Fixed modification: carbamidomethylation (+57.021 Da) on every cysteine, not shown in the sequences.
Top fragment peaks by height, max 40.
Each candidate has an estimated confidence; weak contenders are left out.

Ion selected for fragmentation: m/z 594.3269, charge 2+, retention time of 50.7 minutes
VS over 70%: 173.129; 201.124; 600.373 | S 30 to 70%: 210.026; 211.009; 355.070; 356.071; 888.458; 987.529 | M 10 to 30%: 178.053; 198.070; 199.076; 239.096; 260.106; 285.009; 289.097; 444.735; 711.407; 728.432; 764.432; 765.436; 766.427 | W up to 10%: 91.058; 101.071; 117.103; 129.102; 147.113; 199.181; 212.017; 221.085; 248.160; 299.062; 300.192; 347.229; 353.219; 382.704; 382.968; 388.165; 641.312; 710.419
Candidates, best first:
  TVVCQPGVVTK, secure
Formula: C51H90N14O16S | Intensity explained: 54% | Backbone bonds with an ion: 7 of 10 | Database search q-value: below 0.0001 | Measured neutral mass: 1186.639 Da
Fragment ions:
- 173.129: a2
- 201.124: b2
- 600.373: y6
- 987.529: y9
- 888.458: y8
- 711.407: y7-NH3
- 260.106: int VC
- 444.735: y8²⁺
- 289.097: int CQ
- 728.432: y7
- 101.071: imm. Q
- 248.160: y2
- 300.192: b3
- 710.419: y7-H2O
- 129.102: y1-H2O
- 347.229: y3
- 147.113: y1
- 353.219: int PGVV
- 388.165: int VCQ

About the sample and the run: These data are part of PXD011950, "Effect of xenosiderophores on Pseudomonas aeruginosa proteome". Material from Pseudomonas aeruginosa PAO1 was analysed. Sample conditions: strain: PAO1; material: cell lysate; medium: iron-starvation medium. Digestion of the proteins employed trypsin. Instrument: Q Exactive.